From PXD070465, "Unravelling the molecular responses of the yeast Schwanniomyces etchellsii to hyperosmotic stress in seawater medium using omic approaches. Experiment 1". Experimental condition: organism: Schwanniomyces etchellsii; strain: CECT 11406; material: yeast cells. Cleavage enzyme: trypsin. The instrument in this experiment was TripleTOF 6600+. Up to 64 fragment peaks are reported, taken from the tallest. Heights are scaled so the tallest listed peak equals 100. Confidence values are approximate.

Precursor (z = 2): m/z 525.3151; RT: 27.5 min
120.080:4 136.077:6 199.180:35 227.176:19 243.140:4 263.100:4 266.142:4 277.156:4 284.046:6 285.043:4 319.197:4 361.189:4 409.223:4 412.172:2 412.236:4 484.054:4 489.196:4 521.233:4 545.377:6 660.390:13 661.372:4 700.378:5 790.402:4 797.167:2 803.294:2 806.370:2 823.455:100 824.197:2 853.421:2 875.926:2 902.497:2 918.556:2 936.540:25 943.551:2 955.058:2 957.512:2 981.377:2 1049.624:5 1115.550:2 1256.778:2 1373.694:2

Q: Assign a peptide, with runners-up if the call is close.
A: LLYDILTAK
Probability correct: 95%

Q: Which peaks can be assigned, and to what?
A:
319.197 y3
660.390 y6
823.455 y7
412.236 y7²⁺
936.540 y8
227.176 b2
199.180 a2
1049.624 prec
277.156 int. LY
136.077 Y immonium

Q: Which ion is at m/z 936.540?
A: You are looking at y8 at m/z 936.540, which corresponds to the last 8 residues (LYDILTAK), charge 1+.

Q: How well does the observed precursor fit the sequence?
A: The calculated value is m/z 525.3157, and the resulting error is -1.1 ppm.

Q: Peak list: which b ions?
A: b2.